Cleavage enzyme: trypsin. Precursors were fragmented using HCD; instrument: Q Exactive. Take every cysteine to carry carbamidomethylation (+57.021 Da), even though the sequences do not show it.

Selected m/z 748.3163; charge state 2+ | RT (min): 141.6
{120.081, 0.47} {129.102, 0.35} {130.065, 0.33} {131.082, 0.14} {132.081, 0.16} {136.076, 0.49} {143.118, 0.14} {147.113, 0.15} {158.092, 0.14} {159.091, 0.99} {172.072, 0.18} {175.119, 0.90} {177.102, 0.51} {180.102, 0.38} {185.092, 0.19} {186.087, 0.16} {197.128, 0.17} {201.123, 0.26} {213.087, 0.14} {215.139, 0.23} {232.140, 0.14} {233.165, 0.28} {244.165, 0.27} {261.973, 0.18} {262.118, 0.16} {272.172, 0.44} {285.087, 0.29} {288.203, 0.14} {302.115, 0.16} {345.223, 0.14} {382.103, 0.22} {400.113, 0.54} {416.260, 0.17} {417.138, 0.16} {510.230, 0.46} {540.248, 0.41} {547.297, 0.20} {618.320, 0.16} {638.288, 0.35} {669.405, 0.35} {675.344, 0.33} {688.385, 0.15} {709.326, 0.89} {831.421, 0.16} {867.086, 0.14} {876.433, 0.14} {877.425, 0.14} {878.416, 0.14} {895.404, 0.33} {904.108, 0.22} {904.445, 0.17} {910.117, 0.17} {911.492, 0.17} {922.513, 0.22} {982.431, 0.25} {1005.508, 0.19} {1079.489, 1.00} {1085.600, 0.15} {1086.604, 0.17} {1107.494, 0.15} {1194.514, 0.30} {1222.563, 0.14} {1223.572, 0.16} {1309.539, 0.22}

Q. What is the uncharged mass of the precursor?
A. (m/z − 1.00728) × 2 = 1494.618 Da.

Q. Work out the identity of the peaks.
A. 175.12 is y1 +R; 510.23 is y4 +GYD; 638.29 is y5 +Q; 709.33 is y6 +A; 895.40 is y7 +W; 982.43 is y8 +S; 1079.49 is y9 +P; 540.25 is y9++; 1194.51 is y10 +D; 1309.54 is y11 +D; 302.12 is b2 +WD; 417.14 is b3 +D; 158.09 is y1-NH3; 136.08 is Imm-Y; 159.09 is Imm-W

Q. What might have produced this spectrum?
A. WDDPSWAQGYDR
Confidence: near certain, 99%
Other possibilities: n/a